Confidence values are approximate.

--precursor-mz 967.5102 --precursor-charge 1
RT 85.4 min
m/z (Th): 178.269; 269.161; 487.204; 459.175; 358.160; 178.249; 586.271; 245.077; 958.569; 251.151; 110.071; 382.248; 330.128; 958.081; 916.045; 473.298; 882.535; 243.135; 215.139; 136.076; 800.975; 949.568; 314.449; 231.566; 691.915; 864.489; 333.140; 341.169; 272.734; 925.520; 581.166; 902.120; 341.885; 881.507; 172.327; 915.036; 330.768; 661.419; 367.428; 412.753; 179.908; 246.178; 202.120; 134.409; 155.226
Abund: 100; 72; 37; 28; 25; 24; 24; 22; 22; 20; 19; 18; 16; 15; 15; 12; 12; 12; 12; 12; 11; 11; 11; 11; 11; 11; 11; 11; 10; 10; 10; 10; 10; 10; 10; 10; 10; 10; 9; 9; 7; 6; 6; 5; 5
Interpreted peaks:
y2+	269.161
b4+	487.204
b3+	358.160
b5+	586.271
b2+	245.077
y2-H2O+	251.151
immonium H	110.071
y3+	382.248
Proposed sequence: DELEVIHL
Posterior probability: 75%
Also possible: DEELVLHL (25%)
Neutral mass: 966.503 Da

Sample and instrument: Sample organism: Homo sapiens. Conditions of this sample: clinical group: acute myeloid leukemia; extract: HLA-bound peptides (immunoprecipitation). No enzymatic digestion preceded the measurement of these peptides. The experiment used HCD for fragmentation.